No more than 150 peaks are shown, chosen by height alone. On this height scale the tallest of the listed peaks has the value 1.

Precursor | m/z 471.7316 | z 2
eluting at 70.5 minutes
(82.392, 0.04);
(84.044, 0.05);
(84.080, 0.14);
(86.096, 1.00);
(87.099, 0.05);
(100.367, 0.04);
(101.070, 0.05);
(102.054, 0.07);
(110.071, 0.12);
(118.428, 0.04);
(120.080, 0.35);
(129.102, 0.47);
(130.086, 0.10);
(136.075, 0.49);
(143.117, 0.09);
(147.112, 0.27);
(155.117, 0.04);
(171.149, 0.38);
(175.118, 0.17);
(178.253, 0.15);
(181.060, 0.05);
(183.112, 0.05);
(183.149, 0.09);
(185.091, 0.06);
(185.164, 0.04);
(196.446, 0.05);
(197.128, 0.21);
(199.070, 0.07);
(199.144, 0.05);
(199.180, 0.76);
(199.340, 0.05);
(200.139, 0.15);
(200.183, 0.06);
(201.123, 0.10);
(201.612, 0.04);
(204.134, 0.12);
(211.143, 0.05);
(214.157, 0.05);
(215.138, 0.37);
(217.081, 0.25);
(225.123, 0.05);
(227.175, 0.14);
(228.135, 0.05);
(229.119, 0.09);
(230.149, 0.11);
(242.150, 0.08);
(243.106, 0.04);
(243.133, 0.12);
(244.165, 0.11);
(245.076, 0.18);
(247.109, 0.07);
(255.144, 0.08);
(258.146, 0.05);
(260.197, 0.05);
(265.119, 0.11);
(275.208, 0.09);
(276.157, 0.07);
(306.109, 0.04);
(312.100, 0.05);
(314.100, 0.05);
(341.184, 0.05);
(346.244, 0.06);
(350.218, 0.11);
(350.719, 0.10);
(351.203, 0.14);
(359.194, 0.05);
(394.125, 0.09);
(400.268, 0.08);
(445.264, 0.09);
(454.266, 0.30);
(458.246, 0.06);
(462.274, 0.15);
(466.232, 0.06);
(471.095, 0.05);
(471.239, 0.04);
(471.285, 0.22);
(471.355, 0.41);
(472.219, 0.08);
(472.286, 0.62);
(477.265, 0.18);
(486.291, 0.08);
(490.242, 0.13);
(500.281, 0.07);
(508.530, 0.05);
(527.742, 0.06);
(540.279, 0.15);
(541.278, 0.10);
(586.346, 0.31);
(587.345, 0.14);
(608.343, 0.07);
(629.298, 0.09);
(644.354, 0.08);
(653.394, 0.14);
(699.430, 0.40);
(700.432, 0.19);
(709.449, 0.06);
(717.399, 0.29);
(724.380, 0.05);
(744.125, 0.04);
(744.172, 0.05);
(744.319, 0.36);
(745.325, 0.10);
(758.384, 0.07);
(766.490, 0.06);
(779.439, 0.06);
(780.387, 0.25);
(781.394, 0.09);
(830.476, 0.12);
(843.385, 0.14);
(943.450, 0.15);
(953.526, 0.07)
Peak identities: 147.11 y(1)+, 204.13 y(2)+, 351.20 y(3)+, 466.23 y(4)+, 629.30 y(5)+, 744.32 y(6)+, 843.39 y(7)+, 199.14 b(2)+, 129.10 y(1)-H2O+, 130.09 y(1)-NH3+, 171.15 a(2)+, 84.08 imm K-NH3, 120.08 imm F, 136.08 imm Y, 745.33 y(6)+ M+1
Peptide call: VVDYDFGK
ID confidence: secure
Modified residues: none; Elemental formula: C44H63N9O14; Share of listed intensity explained: 21%; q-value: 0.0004; Order taken from the database: none

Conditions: Yeast (Saccharomyces cerevisiae) strains expressing HA-tagged Tom40 or a Tom40-18 variant were compared with a pdr5-deletion strain carrying the empty p426-ADH vector, four replicates each. The design likely probes proteins associated with the mitochondrial outer membrane translocase Tom40. Recorded for this sample: organism: Saccharomyces cerevisiae. The proteins were cleaved with trypsin. Dissociation method: HCD.